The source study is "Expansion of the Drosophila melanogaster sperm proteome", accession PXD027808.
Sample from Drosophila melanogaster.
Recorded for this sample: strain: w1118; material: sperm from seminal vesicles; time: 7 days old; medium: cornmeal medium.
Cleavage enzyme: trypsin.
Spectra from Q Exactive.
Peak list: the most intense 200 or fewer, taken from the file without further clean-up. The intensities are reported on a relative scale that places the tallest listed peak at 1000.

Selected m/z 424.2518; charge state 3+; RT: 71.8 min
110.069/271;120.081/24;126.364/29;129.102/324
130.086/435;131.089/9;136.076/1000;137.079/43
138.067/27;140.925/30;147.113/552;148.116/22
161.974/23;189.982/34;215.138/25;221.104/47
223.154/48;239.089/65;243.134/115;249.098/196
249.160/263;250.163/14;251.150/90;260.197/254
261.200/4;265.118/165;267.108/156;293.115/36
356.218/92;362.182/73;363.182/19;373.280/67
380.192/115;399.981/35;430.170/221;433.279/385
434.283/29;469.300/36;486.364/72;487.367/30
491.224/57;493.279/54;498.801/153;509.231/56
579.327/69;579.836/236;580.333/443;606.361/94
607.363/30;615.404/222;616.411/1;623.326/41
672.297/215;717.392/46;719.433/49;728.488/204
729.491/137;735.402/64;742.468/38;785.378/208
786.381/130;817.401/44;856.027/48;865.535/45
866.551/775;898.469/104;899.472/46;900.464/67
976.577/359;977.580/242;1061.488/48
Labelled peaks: 110.069 -> imm H, 129.102 -> y1-H2O+, 130.086 -> y1-NH3+, 131.089 -> y1-NH3+ iso1, 136.076 -> imm Y, 137.079 -> imm Y iso1, 147.113 -> y1+, 148.116 -> y1+ iso1, 215.138 -> int. LE-CO, 223.154 -> int. HL-CO, 243.134 -> int. LE, 249.098 -> int. EH-H2O, 249.160 -> a2+, 250.163 -> a2+ iso1, 251.150 -> int. HL, 260.197 -> y2+, 261.200 -> y2+ iso1, 267.108 -> int. EH, 356.218 -> int. LEI, 362.182 -> int. EHL-H2O, 363.182 -> int. EHL-H2O iso1, 373.280 -> y3+, 380.192 -> int. EHL, 430.170 -> int. YEH, 433.279 -> y7++, 469.300 -> int. LEIL, 486.364 -> y4+, 487.367 -> y4+ iso1, 493.279 -> int. HLEI, 509.231 -> int. EHLE, 579.327 -> y9++, 615.404 -> y5+, 616.411 -> y5+ iso1, 728.488 -> y6+, 729.491 -> y6+ iso1, 785.378 -> b6+, 786.381 -> b6+ iso1, 865.535 -> y7+, 898.469 -> b7+, 899.472 -> b7+ iso1, 976.577 -> y8-H2O+, 977.580 -> y8-H2O+ iso1
Putative IDs:
- LYEHLEILLK [99%]
Modified residues: none; Elemental formula: C61H99N13O16; Backbone bonds with an ion: 8 of 9; Protein match: Male fertility factor kl5 (kl-5, Q5LJN5); Neutral mass: 1269.734 Da; Order taken from the database: Y2-E3